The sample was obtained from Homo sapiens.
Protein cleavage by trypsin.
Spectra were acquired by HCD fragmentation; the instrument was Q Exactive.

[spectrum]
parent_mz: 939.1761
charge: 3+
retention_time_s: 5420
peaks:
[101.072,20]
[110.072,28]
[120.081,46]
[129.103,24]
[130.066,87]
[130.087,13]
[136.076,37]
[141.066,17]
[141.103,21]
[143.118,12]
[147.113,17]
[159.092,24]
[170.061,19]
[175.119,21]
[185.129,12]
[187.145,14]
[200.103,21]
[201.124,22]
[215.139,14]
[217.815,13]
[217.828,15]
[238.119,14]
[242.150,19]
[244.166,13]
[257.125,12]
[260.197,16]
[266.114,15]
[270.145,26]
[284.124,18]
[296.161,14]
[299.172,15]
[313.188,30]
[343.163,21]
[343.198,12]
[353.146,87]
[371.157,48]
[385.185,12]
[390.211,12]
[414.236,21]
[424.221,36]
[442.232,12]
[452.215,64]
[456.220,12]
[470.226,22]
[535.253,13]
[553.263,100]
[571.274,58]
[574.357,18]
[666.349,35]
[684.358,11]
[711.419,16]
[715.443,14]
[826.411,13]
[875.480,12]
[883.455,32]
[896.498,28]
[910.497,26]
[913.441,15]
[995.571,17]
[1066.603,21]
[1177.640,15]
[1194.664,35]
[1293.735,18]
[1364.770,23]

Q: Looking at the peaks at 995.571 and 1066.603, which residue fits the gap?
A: The gap is 71.032, which matches alanine (A), residue mass 71.037.

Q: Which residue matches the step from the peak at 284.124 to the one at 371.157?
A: The peaks are 87.033 apart, matching serine (S) with residue mass 87.032.

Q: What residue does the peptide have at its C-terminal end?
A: Lysine (K).

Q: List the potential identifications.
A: {"(-17.03)-QTASVTLQAIAAQNAAVQAVNAHSNILK": "high, 99%"}

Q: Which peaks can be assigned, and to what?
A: 147.113: y(1), 260.197: y(2), 187.145: y(3)^2, 244.166: y(4)^2, 574.357: y(5), 711.419: y(6), 896.498: y(8), 995.571: y(9), 1066.603: y(10), 1194.664: y(11), 1293.735: y(12), 1364.770: y(13), 910.497: y(18)^2, 284.124: b(3), 371.157: b(4), 470.226: b(5), 571.274: b(6), 684.358: b(7), 883.455: b(9), 129.103: y(1)-H2O, 130.087: y(1)-NH3, 1177.640: y(11)-NH3, 266.114: b(3)-H2O, 353.146: b(4)-H2O, 452.215: b(5)-H2O, 553.263: b(6)-H2O, 666.349: b(7)-H2O, 343.163: a(4), 442.232: a(5), 185.129: internal AI, 200.103: internal QA, 201.124: internal VT, 215.139: internal TL, 242.150: internal LQ, 257.125: internal NAA, 299.172: internal AVQ, 313.188: internal LQA, 343.198: internal TLQ, 385.185: internal AAQN, 414.236: internal TLQA, 101.072: imm. Q, 110.072: imm. H

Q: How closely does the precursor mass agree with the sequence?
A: Against the calculated m/z of 939.1735, the error is +2.7 ppm.

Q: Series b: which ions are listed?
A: b3, b4, b5, b6, b7 and b9.

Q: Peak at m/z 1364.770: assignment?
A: Peak at m/z 1364.770, assigned y(13): the last 13 residues (AVQAVNAHSNILK), charge 1+.